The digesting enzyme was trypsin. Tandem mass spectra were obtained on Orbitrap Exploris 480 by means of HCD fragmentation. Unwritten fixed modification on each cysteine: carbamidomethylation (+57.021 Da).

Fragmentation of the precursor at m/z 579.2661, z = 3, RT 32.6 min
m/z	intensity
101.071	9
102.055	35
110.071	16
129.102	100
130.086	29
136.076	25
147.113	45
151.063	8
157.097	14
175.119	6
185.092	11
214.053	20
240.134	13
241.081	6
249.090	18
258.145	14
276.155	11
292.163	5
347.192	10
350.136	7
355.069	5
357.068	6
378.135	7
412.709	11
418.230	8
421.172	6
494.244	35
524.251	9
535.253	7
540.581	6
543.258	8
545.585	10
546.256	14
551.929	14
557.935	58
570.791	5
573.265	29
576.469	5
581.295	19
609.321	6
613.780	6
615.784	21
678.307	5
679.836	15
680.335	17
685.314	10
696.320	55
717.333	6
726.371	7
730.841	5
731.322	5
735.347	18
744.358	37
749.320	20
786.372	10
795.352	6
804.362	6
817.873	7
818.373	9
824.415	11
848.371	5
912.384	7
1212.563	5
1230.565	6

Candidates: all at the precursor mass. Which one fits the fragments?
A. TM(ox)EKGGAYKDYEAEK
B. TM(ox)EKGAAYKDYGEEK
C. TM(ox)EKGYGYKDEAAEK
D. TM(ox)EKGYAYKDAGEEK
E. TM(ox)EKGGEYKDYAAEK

Option E: TM(ox)EKGGEYKDYAAEK.

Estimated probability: 99%
Fragment assignments:
* 147.11 = y1
* 276.16 = y2
* 347.19 = y3
* 418.23 = y4
* 581.30 = y5
* 696.32 = y6
* 824.42 = y7
* 412.71 = y7++
* 494.24 = y8++
* 1230.57 = y11
* 615.78 = y11++
* 679.84 = y12++
* 744.36 = y13++
* 817.87 = y14++
* 545.59 = y14+++
* 249.09 = b2
* 378.14 = b3
* 749.32 = b7
* 912.38 = b8
* 795.35 = b14++
* 129.10 = y1-H2O
* 130.09 = y1-NH3
* 258.15 = y2-H2O
* 678.31 = y6-H2O
* 1212.56 = y11-H2O
* 735.35 = y13-H2O++
* 185.09 = b2-CH4SO
* 685.31 = b7-CH4SO
* 350.14 = a3
* 557.94 = p-CH4SO+++
* 573.27 = p-H2O+++
* 292.16 = int. YK
* 421.17 = int. DYAA
* 102.06 = imm(E)
* 136.08 = imm(Y)
* 680.34 = y12++ iso1
* 818.37 = y14++ iso1